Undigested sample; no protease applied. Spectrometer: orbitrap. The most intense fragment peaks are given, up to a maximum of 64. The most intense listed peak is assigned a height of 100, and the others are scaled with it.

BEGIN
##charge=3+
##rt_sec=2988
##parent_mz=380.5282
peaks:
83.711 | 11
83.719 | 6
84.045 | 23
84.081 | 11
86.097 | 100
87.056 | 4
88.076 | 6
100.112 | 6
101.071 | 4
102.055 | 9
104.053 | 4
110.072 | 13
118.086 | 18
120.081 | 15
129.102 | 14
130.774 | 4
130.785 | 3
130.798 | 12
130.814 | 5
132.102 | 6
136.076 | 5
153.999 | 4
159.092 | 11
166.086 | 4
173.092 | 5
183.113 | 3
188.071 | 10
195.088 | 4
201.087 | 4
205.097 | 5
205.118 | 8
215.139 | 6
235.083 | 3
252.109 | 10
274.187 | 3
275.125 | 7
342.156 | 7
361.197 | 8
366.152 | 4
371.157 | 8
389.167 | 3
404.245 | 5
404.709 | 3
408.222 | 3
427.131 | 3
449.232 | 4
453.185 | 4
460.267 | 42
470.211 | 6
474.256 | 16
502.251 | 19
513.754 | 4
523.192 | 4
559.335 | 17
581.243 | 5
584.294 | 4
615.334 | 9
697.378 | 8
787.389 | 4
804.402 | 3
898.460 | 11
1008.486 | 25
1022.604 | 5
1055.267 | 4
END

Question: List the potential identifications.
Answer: NHNSQVWRV
Confidence in the match: 99%

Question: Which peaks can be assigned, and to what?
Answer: {"imm Q-NH3": 84.045, "a1": 87.056, "imm Q": 101.071, "imm H": 110.072, "y1": 118.086, "imm W": 159.092, "b2-NH3": 235.083, "b2": 252.109, "y2": 274.187, "b3": 366.152, "b4": 453.185, "y3": 460.267, "y4": 559.335, "b5": 581.243}

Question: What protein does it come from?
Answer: Nucleoporin SEH1 (SEH1L, Q96EE3), residues 276 to 284.